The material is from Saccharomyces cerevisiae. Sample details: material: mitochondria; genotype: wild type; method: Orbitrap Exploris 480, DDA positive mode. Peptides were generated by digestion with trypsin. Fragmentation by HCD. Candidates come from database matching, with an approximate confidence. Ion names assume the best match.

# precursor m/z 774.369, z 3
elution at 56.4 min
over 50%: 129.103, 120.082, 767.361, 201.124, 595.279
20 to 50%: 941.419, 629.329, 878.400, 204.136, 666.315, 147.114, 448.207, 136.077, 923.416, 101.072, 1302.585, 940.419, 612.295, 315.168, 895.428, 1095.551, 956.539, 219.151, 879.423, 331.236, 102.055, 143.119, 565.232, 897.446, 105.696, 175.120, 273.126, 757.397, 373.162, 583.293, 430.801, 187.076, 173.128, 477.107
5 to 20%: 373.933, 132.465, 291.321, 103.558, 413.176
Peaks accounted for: 101.072 is immonium Q; 102.055 is immonium E; 120.082 is immonium F; 129.103 is y1-H2O; 147.114 is y1; 173.128 is internal SL-CO; 201.124 is internal SL; 204.136 is y2; 315.168 is y3-H2O; 448.207 is y4; 595.279 is y5; 666.315 is y6; 767.361 is y7; 878.400 is y8-NH3; 895.428 is y8; 923.416 is b9-H2O; 941.419 is b9; 1095.551 is y10
Call: DDVKAPEGELGDSLQTAFDEGK [90%]
Modified residues: none
Monoisotopic mass: 2320.0707 Da
Explained intensity: 57%
Observed mass: 2320.085 Da
Order taken from the database: D1-E9, L10-D12, S13-L14, D19-E20